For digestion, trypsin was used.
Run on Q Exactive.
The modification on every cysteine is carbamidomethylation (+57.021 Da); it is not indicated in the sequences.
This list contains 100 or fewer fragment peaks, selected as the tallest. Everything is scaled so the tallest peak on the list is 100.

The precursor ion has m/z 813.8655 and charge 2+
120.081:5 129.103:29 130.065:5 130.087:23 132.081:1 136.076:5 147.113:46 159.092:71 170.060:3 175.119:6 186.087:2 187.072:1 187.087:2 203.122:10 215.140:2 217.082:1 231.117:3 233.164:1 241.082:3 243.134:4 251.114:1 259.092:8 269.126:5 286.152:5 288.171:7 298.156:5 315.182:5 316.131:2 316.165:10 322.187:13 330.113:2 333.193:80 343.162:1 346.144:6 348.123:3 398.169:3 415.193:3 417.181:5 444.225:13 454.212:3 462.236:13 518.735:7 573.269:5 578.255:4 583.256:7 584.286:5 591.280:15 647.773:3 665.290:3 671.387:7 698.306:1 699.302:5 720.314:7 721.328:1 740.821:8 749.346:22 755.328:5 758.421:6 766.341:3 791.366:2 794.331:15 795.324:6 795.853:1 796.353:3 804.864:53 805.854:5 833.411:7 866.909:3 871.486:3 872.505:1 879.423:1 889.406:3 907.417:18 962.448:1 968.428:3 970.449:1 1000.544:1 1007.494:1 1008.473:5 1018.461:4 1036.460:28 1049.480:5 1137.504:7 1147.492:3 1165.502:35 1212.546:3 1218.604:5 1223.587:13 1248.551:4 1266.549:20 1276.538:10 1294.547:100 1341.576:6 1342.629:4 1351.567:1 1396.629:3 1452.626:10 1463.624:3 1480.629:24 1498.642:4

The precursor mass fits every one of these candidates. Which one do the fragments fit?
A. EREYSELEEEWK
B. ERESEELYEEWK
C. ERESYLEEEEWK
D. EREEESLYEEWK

It's A: EREYSELEEEWK.

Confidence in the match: very strong, 99%
Peak annotations:
  1294.547 b10
  333.193 y2
  159.092 Imm-W
  804.864 parent-H2O 2+
  147.113 y1
  1165.502 b9
  129.103 y1-H2O
  1036.460 b8
  1480.629 b11
  130.087 y1-NH3
  749.346 y11 2+
  1266.549 a10
  907.417 b7
  591.280 y4
  794.331 b6
  444.225 y3-H2O
  462.236 y3
  1452.626 a11
  1276.538 b10-H2O
  316.165 y2-NH3
  259.092 int EE
  740.821 b11 2+
  833.411 y6
  720.314 y5
  1137.504 a9
  583.256 b9 2+
  518.735 b8 2+
  1341.576 y10
  795.324 b6 isotope
  315.182 y2-H2O
  1049.480 y8
  286.152 b2
  269.126 b2-NH3
  1008.473 a8
  136.076 Imm-Y
  573.269 y4-H2O
  578.255 b4
  1018.461 b8-H2O
  243.134 int EL
  766.341 a6
  665.290 b5
  1212.546 y9
  647.773 b10 2+
  1147.492 b9-H2O
  398.169 b3-NH3
  241.082 int EE-H2O
  454.212 b7 2+
  415.193 b3
  889.406 b7-H2O
  316.131 int EW
  215.140 int EL-CO
  879.423 a7
  721.328 y5 isotope
  962.448 y7
  217.082 int SE